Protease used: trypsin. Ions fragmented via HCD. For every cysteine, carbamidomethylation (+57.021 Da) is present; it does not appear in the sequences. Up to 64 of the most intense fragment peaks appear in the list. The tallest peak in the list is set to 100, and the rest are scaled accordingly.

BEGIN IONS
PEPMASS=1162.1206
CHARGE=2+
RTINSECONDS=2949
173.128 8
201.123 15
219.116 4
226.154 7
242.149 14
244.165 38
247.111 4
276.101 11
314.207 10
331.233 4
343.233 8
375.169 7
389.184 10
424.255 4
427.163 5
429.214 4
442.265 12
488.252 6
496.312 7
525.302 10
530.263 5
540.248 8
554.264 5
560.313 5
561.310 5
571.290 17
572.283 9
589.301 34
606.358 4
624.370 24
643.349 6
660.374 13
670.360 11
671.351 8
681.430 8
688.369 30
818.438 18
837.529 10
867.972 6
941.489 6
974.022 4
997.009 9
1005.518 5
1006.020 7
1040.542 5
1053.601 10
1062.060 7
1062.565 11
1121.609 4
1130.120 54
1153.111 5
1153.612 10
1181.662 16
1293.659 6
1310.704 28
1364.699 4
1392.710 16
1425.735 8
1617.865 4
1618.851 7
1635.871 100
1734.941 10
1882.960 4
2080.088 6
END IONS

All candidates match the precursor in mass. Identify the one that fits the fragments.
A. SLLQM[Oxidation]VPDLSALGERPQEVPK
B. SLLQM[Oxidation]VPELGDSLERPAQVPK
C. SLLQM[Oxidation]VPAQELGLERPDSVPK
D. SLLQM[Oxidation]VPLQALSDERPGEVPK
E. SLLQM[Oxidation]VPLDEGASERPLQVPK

E. Match counts for b and y ions: 17 for A, 16 for B, 17 for C, 17 for D and 22 for E.

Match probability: 99%
Fragment annotation: 244.165 -> y2, 343.233 -> y3, 681.430 -> y6, 837.529 -> y7, 1053.601 -> y9, 1181.662 -> y11, 1310.704 -> y12, 1425.735 -> y13, 1635.871 -> y15, 818.438 -> y15 2+, 1734.941 -> y16, 867.972 -> y16 2+, 941.489 -> y17 2+, 1005.518 -> y18 2+, 1062.060 -> y19 2+, 201.123 -> b2, 314.207 -> b3, 442.265 -> b4, 589.301 -> b5, 688.369 -> b6, 2080.088 -> b19, 1040.542 -> b19 2+, 226.154 -> y2-H2O, 1617.865 -> y15-H2O, 1618.851 -> y15-NH3, 997.009 -> y18-NH3 2+, 424.255 -> b4-H2O, 525.302 -> b5-CH4SO, 571.290 -> b5-H2O, 624.370 -> b6-CH4SO, 670.360 -> b6-H2O, 1293.659 -> b13-CH4SO, 173.128 -> a2, 561.310 -> a5, 660.374 -> a6, 1130.120 -> precursor-CH4SO 2+, 1153.111 -> precursor-H2O 2+, 1153.612 -> precursor-NH3 2+, 219.116 -> int(M[Oxidation]V-CO), 242.149 -> int(LQ), 247.111 -> int(M[Oxidation]V), 276.101 -> int(QM[Oxidation]), 375.169 -> int(QM[Oxidation]V), 389.184 -> int(LQM[Oxidation]), 488.252 -> int(LQM[Oxidation]V), 1006.020 -> y18 2+ iso1, 1062.565 -> y19 2+ iso1